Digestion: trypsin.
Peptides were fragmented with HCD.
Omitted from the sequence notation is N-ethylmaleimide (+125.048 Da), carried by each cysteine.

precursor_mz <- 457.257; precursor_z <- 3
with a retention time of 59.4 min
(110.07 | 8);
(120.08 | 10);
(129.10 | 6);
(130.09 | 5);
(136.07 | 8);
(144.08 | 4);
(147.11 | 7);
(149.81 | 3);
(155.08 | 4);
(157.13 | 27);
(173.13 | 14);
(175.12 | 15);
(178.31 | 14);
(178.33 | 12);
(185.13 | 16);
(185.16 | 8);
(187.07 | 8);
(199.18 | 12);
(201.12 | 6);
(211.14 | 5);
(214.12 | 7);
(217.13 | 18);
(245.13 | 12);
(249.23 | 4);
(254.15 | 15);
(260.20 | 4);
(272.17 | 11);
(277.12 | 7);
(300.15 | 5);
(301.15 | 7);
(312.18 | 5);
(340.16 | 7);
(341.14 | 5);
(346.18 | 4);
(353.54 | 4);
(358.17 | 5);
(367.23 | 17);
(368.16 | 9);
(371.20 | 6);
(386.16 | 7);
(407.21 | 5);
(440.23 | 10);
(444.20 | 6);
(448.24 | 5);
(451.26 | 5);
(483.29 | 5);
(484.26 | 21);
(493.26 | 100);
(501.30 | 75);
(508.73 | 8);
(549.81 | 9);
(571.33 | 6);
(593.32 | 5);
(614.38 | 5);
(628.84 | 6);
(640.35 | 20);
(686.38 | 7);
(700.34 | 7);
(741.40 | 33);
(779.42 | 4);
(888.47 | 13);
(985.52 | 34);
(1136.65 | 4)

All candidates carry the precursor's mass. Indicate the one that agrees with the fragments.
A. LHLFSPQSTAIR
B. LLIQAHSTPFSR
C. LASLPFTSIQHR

C, LASLPFTSIQHR. Looking at matched b and y ions, we get 2 for A, 2 for B and 13 for C.

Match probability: 99%
Ions assigned: immonium H (110.07) | immonium F (120.08) | a2 (157.13) | internal SL-CO (173.13) | y1 (175.12) | b2 (185.13) | internal SL (201.12) | internal LP (211.14) | internal PF-CO (217.13) | internal PF (245.13) | b3-H2O (254.15) | y2 (312.18) | internal PFT (346.18) | b4-H2O (367.23) | y6++ (371.20) | y3 (440.23) | prec-H2O+++ (451.26) | y8-H2O++ (484.26) | y8++ (493.26) | y9++ (549.81) | y10++ (593.32) | y11++ (628.84) | y5 (640.35) | y6 (741.40) | y7 (888.47) | y8 (985.52)